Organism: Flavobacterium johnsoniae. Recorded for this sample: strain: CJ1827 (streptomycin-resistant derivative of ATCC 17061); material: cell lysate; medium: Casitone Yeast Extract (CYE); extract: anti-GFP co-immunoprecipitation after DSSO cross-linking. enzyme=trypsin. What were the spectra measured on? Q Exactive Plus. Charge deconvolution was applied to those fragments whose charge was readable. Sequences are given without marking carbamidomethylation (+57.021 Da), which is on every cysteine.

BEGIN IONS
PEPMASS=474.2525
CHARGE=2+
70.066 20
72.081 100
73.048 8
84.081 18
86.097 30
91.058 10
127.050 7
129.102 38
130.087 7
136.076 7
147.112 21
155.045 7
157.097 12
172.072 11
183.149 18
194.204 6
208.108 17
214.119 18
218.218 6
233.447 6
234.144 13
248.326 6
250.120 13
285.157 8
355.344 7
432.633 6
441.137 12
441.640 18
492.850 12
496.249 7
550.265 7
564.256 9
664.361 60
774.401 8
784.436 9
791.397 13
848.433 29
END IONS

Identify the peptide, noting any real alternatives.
{"VGGALQM[Oxidation]QK": "99%"}

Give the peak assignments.
147.112 → y1
550.265 → y4
791.397 → y7
848.433 → y8
157.097 → b2
214.119 → b3
285.157 → b4
130.087 → y1-NH3
129.102 → a2
72.081 → imm. V
84.081 → imm. K-NH3
86.097 → imm. L/I